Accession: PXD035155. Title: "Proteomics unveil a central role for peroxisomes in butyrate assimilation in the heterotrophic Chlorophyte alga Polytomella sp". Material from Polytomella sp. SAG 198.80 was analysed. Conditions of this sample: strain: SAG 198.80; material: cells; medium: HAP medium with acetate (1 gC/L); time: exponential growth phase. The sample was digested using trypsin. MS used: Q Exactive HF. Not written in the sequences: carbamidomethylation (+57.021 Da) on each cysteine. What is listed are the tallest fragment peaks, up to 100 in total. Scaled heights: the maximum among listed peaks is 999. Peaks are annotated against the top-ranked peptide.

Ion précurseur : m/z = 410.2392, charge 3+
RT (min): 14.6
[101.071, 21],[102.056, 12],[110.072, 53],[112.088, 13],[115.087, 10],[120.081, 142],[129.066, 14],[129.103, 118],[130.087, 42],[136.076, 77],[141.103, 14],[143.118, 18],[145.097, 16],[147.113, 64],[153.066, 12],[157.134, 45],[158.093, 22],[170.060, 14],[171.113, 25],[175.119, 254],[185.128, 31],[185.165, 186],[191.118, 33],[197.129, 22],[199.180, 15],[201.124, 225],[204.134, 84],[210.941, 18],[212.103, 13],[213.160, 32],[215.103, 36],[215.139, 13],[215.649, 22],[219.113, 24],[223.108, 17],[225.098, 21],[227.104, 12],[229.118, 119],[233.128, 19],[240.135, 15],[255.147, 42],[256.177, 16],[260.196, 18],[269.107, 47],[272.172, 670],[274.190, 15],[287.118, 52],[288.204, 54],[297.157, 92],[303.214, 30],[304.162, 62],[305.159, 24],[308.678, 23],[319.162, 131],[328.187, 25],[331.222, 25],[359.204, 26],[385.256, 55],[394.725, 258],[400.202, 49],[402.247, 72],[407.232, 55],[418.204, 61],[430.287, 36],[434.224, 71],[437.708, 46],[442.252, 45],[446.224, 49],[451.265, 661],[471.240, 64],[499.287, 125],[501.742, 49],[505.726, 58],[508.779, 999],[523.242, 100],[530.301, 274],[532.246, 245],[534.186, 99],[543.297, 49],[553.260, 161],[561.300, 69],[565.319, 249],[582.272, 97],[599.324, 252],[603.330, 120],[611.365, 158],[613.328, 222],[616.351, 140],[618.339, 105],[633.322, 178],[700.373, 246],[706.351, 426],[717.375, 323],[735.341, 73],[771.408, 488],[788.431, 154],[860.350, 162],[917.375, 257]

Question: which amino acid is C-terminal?
R, that is, arginine.

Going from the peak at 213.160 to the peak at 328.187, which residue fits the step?
The observed gap, 115.027, agrees with the residue mass of aspartate (D), 115.027.

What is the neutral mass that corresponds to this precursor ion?
The value is 1227.696 Da, the product of (m/z − 1.00728) and 3.

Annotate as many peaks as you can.
175.119 → y1+
331.222 → y2+
430.287 → y3+
215.649 → y3++
616.351 → y5+
308.678 → y5++
359.204 → y6++
788.431 → y7+
394.725 → y7++
451.265 → y8++
508.779 → y9++
565.319 → y10++
213.160 → b2+
328.187 → b3+
158.093 → y1-NH3+
599.324 → y5-NH3+
700.373 → y6-NH3+
771.408 → y7-NH3+
442.252 → y8-H2O++
185.165 → a2+
102.056 → E immonium
112.088 → R-NH3 immonium

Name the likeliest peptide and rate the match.
#1 VIDIATGEVRR | 99%

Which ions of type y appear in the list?
y1, y2, y3, y5, y6, y7, y8, y9 and y10.

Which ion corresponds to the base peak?
m/z 508.779 is y9++: the last 9 residues (DIATGEVRR), charge 2+.

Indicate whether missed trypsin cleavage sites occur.
Cleavage did not occur after R10; the total is 1.

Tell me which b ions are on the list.
b2 and b3.